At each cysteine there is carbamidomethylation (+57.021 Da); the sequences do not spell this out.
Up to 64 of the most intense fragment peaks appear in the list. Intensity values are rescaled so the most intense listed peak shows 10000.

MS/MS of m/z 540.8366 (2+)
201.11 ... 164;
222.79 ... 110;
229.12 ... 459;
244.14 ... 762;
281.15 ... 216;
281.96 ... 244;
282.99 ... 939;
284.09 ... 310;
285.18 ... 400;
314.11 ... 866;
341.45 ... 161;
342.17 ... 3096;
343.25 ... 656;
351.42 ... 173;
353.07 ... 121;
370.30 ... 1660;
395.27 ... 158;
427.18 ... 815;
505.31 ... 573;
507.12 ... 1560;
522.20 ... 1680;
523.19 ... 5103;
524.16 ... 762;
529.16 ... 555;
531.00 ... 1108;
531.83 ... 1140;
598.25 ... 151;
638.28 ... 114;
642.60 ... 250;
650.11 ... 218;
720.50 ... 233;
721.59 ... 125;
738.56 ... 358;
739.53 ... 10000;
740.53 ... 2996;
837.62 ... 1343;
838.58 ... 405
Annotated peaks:
y2: 244.14
y3: 343.25
y7: 739.53
y7^2: 370.30
y8^2: 427.18
b2: 229.12
b3: 342.17
b7: 738.56
b8: 837.62
b7-18: 720.50
a2: 201.11
a3: 314.11
prec-18^2: 531.83
y7+i: 740.53
b8+i: 838.58
Ranking:
- (+27.99)-SLLPLSVVPK, tentative
- S(+27.99)LLPLSVVPK, speculative
Measured neutral mass: 1079.659 Da

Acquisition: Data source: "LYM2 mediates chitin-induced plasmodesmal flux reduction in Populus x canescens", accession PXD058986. Origin (species): Populus tremula x Populus alba. Sample conditions: strain: INRA 717-1B4; material: leaf; extract: chitin bead affinity pull-down, SDS-PAGE gel slice in-gel tryptic digest. Proteolytic enzyme: trypsin. Instrument for these spectra: LTQ Orbitrap Velos. MS2 resolution: low (0.5 m/z tolerance).